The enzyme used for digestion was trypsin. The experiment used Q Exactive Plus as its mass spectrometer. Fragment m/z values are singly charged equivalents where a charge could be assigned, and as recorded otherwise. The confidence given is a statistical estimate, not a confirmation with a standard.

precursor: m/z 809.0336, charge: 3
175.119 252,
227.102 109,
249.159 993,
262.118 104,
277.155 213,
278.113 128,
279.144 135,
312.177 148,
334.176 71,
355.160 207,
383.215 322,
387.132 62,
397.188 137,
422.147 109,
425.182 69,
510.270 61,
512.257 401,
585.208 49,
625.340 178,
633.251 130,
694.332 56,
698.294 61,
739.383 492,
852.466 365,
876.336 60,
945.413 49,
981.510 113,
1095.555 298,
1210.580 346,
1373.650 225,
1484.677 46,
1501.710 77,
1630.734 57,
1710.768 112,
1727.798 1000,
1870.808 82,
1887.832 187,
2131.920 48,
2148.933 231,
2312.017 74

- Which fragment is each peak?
  y14 1727.798, a2 249.159, y6 739.383, y4 512.257, y7 852.466, y10 1210.580, y3 383.215, y9 1095.555, y1 175.119, y18 2148.933, y11 1373.650, b2 277.155, internal PEQ 355.160, y15 1887.832, y5 625.340, y2 312.177, internal PEQYD 633.251, internal YGG 278.113, y8 981.510, y14-NH3 1710.768, internal PE 227.102, internal GGFC(cam) 422.147, internal GGF 262.118, y15-NH3 1870.808, y12 1501.710, y19 2312.017, b3 334.176, internal YGGF 425.182, internal C(cam)PE 387.132, b6 698.294, y13 1630.734, y18-NH3 2131.920, y12-NH3 1484.677

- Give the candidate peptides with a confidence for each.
  IYGGFC(cam)PEQYDNELNIEAHR (very high)

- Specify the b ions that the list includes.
  b2, b3 and b6.